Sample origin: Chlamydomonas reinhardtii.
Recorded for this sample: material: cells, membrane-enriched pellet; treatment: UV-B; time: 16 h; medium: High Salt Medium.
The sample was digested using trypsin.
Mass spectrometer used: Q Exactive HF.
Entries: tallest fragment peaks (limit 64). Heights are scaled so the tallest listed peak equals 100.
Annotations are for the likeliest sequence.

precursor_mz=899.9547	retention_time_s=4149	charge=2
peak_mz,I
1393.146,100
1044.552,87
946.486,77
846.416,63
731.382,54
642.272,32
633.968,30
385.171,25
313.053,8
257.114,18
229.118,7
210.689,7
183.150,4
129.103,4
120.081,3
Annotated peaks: 731.382 = y7, 846.416 = y8, 1044.552 = y10, 257.114 = b2, 385.171 = b3, 642.272 = b6, 129.103 = y1-H2O, 229.118 = a2, 120.081 = Imm-F
Candidates:
  [Formyl]-DIQAEGLVVDGVSHGFK - doubtful, 35%
Neutral mass: 1797.895 Da